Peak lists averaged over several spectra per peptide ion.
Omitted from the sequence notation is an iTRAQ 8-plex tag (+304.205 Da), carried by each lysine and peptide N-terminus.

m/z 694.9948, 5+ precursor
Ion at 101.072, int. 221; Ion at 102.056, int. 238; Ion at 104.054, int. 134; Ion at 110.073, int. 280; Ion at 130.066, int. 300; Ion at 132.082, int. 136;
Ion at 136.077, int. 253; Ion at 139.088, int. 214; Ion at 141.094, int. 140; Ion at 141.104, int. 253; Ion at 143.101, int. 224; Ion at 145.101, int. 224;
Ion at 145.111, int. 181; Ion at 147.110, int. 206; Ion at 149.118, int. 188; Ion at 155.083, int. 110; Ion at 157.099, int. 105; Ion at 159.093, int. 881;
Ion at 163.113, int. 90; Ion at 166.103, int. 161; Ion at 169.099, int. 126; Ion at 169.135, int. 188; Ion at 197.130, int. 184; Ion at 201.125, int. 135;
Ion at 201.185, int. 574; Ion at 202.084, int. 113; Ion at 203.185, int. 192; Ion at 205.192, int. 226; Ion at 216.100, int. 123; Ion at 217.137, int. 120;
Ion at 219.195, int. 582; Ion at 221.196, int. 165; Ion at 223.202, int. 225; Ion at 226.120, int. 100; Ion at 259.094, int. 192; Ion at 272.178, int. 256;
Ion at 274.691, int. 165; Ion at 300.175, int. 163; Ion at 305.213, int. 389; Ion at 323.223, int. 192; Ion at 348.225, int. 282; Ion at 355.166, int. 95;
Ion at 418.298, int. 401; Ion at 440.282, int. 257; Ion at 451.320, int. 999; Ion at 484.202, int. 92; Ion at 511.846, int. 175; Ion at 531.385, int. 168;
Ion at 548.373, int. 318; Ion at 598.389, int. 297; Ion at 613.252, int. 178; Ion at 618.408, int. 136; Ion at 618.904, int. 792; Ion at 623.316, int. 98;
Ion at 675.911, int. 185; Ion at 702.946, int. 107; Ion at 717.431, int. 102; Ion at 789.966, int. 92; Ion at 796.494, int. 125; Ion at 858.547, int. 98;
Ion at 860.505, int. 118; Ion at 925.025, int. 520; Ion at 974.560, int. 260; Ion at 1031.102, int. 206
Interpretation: LLSWKPAGEEEVLWLSNNTPFK
Confidence: 0.99
Other possibilities: none close
Modified residues: only the fixed ones | Formula: C141[13C]21H252N37[15N]3O43 | Protein match: Putative glucose-6-phosphate 1-epimerase (yeaD, P39173) | Protein positions: 47-68 | Species: Escherichia coli | Order not shown by the fragments: W4-K5, P6-A7, G8-E10, W14-N18
Fragment matches: 102.056 = immonium E, 159.093 = immonium W, 226.120 = int. PAG, 305.213 = cleaved tag, 348.225 = y3(2+), 355.166 = int. PAGE, 418.298 = b1, 451.320 = y1, 484.202 = int. PAGEE, 531.385 = b2, 598.389 = y2, 613.252 = int. PAGEEE, 618.408 = b3, 618.904 = b5(2+), 702.946 = b7(2+), 796.494 = y4, 860.505 = b10(2+), 925.025 = b11(2+), 974.560 = b12(2+), 1031.102 = b13(2+)

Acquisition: Biological source: Escherichia coli. Fragmentation was done with HCD.